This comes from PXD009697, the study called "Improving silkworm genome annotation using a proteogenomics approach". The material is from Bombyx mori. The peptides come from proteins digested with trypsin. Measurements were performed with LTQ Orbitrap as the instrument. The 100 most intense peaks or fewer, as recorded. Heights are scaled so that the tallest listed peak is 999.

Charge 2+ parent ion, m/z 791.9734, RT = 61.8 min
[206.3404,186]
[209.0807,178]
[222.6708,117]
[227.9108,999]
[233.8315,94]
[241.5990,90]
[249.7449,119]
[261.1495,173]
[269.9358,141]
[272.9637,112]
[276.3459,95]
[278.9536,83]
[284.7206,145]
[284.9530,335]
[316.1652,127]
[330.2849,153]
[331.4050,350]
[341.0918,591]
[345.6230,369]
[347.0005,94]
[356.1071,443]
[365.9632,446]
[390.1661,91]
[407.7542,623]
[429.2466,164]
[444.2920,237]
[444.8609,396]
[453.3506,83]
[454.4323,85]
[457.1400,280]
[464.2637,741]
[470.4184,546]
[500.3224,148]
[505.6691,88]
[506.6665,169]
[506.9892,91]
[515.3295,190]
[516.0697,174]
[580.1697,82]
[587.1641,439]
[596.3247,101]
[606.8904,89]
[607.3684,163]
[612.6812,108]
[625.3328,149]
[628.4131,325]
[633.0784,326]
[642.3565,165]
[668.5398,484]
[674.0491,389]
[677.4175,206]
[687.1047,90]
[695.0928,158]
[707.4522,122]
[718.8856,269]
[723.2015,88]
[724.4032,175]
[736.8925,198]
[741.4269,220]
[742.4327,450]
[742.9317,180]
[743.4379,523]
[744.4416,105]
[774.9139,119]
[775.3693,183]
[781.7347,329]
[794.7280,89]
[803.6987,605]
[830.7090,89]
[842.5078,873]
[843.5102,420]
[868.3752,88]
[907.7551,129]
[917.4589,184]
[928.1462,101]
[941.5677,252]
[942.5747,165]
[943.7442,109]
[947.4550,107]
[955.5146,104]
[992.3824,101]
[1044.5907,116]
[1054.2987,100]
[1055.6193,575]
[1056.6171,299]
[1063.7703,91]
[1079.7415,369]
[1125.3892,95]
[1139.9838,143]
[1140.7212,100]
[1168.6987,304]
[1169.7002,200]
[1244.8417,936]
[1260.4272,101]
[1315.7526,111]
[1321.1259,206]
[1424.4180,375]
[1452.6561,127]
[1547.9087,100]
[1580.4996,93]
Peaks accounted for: 444.2920 is y4, 515.3295 is y5, 628.4131 is y6, 743.4379 is y7, 842.5078 is y8, 941.5677 is y9, 1055.6193 is y10, 1168.6987 is y11, 742.4327 is y14++, 642.3565 is b6, 741.4269 is b7, 955.5146 is b9, 625.3328 is b6-NH3, 724.4032 is b7-NH3, 316.1652 is internal PAF, 429.2466 is internal PAFL, 742.9317 is y14++ 13C, 744.4416 is y7 13C, 843.5102 is y8 13C, 942.5747 is y9 13C, 1056.6171 is y10 13C, 1169.7002 is y11 13C
Leading candidate: VPAFLNVVDIAGLVR
Certainty: highly likely, 90%
Molecular formula: C74H123N19O19
Mass error: +5.0 ppm
Backbone bonds with an ion: 9 of 14
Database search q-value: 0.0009